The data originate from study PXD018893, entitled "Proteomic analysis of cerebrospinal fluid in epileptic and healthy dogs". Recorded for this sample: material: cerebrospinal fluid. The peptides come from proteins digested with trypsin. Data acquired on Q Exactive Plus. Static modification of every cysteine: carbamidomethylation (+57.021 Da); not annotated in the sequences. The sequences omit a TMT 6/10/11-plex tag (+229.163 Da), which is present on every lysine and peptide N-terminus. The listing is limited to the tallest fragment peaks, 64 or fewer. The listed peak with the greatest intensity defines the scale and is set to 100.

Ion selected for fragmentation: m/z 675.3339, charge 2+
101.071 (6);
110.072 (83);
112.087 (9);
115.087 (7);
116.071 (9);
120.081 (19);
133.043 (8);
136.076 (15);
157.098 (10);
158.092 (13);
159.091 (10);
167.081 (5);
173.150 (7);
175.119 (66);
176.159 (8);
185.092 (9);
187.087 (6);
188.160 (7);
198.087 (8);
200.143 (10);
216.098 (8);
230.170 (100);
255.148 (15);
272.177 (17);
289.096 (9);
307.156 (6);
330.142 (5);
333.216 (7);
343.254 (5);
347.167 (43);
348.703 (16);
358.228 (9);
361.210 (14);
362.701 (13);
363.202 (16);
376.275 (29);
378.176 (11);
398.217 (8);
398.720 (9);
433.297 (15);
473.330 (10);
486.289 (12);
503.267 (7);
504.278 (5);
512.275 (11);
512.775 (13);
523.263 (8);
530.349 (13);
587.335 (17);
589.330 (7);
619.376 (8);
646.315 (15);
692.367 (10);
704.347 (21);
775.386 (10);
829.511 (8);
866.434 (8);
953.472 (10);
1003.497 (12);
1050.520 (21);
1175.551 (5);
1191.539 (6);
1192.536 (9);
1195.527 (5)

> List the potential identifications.
MVEDAIDGDR [99%]

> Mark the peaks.
112.087 [R-NH3 immonium], 158.092 [y(1)-NH3], 175.119 [y(1)], 230.170 [cleaved tag], 330.142 [y(3)-NH3], 333.216 [a(1)], 347.167 [y(3)], 361.210 [b(1)], 646.315 [y(6)], 704.347 [b(4)], 775.386 [b(5)], 1003.497 [b(7)], 1175.551 [b(9)]

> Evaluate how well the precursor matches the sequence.
A theoretical m/z of 675.3321 puts the error at +2.7 ppm.

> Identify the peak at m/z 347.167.
The ion at m/z 347.167 is y(3), corresponding to the last 3 residues (GDR), charge 1+.

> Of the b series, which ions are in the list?
b1, b4, b5, b7 and b9.

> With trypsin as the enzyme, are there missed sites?
No site was missed.